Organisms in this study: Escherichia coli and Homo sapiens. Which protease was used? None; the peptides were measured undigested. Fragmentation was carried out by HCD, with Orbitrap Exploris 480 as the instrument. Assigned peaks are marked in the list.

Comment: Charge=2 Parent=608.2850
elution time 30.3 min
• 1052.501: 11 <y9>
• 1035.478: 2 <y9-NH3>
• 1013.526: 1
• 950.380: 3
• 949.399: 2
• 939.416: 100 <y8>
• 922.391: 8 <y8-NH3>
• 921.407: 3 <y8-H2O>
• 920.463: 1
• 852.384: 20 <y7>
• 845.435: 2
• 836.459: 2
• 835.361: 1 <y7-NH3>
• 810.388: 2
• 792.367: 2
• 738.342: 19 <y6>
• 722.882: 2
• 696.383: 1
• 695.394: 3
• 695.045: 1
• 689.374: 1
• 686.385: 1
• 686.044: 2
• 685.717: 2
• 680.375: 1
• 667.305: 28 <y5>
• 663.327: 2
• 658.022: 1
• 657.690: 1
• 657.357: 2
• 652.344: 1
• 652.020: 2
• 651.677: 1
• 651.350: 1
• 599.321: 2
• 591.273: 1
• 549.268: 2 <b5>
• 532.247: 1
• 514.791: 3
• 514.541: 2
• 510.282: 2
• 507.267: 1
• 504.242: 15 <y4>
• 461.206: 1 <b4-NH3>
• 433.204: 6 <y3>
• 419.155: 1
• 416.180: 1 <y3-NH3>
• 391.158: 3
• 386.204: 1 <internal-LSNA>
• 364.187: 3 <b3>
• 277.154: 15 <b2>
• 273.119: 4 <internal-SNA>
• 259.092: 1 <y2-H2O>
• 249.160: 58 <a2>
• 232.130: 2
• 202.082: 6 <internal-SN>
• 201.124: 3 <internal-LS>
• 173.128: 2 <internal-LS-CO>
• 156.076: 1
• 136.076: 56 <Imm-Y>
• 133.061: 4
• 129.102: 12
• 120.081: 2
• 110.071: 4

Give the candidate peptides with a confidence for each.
{"YLSNAYAREE": "99%"}

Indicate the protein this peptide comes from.
Chloride intracellular channel protein 1 (CLIC1, O00299, Homo sapiens), residues 209 to 218.

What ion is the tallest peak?
The identity of the m/z 939.416 peak is y8: the last 8 residues (SNAYAREE), charge 1+.